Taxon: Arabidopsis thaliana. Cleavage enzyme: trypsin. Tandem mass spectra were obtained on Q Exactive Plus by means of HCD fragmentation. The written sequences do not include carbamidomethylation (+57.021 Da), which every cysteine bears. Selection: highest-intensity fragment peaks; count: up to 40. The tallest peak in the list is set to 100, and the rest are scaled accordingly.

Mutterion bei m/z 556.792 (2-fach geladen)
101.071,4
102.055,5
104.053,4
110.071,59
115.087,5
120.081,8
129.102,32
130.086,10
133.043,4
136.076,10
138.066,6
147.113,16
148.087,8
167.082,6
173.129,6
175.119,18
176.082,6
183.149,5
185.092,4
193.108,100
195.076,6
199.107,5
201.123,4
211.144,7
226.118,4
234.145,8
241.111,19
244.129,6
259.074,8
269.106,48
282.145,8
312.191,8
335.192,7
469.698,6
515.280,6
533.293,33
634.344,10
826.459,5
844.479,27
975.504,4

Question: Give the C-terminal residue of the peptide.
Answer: K (lysine).

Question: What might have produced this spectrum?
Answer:
* HMPLTPTTSK, confident, 99%

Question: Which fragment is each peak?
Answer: 110.071: Imm-H, 269.106: b_2+, 533.293: y_5+, 129.102: y_1-H2O+, 844.479: y_8+, 241.111: a_2+, 147.113: y_1+, 634.344: y_6+, 130.086: y_1-NH3+, 312.191: internal-PLT, 234.145: y_2+, 211.144: internal-PL, 335.192: y_3+, 515.280: y_5-H2O+, 183.149: internal-PL-CO, 826.459: y_8-H2O+, 199.107: internal-TP, 104.053: Imm-M

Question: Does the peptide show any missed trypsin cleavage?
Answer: Count: 0.

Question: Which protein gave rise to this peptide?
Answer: D-3-phosphoglycerate dehydrogenase 1, chloroplastic (PGDH1, O49485), residues 261 to 270.